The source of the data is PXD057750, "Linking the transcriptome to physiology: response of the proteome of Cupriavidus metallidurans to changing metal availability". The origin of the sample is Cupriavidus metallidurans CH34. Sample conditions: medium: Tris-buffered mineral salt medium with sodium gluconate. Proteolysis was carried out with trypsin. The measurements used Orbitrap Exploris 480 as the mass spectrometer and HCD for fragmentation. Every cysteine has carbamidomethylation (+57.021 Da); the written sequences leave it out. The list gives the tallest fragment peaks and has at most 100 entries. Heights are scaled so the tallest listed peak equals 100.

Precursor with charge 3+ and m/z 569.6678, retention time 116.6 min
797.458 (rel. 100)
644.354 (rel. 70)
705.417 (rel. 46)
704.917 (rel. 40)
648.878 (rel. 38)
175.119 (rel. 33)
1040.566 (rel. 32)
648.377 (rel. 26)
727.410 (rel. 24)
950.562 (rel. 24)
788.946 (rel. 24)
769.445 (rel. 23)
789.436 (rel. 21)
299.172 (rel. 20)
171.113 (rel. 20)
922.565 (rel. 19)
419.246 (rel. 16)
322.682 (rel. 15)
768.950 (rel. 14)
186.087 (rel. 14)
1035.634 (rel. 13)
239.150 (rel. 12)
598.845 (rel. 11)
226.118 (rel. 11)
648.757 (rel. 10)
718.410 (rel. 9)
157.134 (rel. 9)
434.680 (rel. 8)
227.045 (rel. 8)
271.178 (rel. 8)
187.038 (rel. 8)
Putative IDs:
#1 LGQIVRPWLPQMLR	firm, 99%
Formula: C79H131N23O17S
Monoisotopic mass: 1705.9814 Da
Precursor mass error: +0.1 ppm
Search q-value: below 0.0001
Identified fragments: b2 (171.113), y1 (175.119), internal GQ (186.087), internal PQ (226.118), a3 (271.178), b3 (299.172), y5 2+ (322.682), y3 (419.246), y9 2+ (598.845), y5 (644.354), y10 2+ (648.377), y10 2+ iso1 (648.878), y11 2+ (704.917), y11 2+ iso1 (705.417), y12 2+ (768.950), y12 2+ iso1 (769.445), y13-NH3 2+ (788.946), y13 2+ (797.458), a8 (922.565), b8 (950.562), y8 (1040.566)